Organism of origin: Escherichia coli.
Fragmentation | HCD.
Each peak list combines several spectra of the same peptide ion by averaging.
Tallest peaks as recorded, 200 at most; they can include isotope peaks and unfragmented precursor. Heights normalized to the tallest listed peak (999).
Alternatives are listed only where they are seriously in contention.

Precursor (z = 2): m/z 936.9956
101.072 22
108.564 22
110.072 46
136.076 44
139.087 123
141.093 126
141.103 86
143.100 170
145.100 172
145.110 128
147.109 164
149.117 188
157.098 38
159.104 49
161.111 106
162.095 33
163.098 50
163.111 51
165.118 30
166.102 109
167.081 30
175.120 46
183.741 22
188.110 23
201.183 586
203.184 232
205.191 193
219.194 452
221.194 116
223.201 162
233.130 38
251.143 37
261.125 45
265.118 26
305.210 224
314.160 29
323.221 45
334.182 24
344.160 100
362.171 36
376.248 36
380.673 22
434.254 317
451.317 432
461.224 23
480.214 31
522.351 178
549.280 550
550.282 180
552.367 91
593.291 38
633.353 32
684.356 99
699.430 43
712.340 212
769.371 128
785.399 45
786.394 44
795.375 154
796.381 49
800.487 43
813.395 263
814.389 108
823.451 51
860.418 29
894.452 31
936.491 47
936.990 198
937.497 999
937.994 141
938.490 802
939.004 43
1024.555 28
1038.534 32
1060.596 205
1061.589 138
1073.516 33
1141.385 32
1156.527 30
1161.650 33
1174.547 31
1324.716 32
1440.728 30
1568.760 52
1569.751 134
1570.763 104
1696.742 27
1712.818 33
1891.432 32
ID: [+304.2054]-EDYTPYTFTK[+304.2054] [99%]
Modified residues: an iTRAQ 8-plex tag on the N-terminus and an iTRAQ 8-plex tag on K10
Molecular formula: C73[13C]14H129N17[15N]2O26
Backbone bonds with an ion: 8 of 9
Species: Escherichia coli
Order taken from the database: P5-Y6
Fragment matches: 136.076 imm. Y, 305.210 whole tag, 344.160 YTP-H2O internal, 362.171 YTP internal, 434.254 b1, 451.317 y1, 549.280 b2, 550.282 b2 isotope, 552.367 y2, 684.356 a3, 699.430 y3, 712.340 b3, 785.399 a4, 786.394 a4 isotope, 795.375 b4-H2O, 796.381 b4-H2O isotope, 800.487 y4, 813.395 b4, 814.389 b4 isotope, 936.990 precursor^2, 1060.596 y6, 1061.589 y6 isotope, 1073.516 b6, 1156.527 b7-H2O, 1161.650 y7, 1174.547 b7, 1324.716 y8